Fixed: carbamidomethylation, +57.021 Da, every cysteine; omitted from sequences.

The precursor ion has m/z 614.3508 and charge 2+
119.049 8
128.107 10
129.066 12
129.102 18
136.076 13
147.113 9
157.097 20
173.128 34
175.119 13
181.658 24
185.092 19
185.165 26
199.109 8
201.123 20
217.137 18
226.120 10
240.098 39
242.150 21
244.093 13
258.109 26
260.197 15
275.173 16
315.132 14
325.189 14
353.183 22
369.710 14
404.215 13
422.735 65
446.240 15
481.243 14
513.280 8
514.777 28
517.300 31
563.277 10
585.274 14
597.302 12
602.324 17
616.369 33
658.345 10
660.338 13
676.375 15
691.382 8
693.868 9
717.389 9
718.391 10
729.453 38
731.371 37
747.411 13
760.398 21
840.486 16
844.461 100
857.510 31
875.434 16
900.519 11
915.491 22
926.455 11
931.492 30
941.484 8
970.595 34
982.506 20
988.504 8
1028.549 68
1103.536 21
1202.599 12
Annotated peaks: 147.113 is y1 +K, 275.173 is y3 +GA, 404.215 is y4 +E, 517.300 is y5 +I, 616.369 is y6 +V, 729.453 is y7 +L, 857.510 is y8 +Q, 970.595 is y9 +L, 258.109 is b2 +EQ, 129.102 is y1-18, 201.123 is y2-17, 840.486 is y8-17, 240.098 is b2-18, 353.183 is b3-18, 481.243 is b4-18
ID: EQLQLVIEGAK 99%
Mods: none
Chemical formula: C54H94N14O18
Monoisotopic mass: 1226.6871 Da
Precursor error: -0.0 ppm
Matched intensity: 27%
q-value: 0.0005
Protein: Holliday junction branch migration complex subunit RuvB (ruvB, P9WGW1)
Position in protein: 40-50
Protein's organism: Mycobacterium tuberculosis
Measured neutral mass: 1226.687 Da
Further peaks fit a co-eluting peptide: LVDQALVDLDGTPDKSR (3+), giving 175.119 is y1, 602.324 is y5, 760.398 is y7, 988.504 is y9, 1103.536 is y10, 1202.599 is y11

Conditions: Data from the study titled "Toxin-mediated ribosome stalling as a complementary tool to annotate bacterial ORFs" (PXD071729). The specimen is from Mycobacterium tuberculosis H37Rv. Cleaved with trypsin. Source instrument: Orbitrap Eclipse.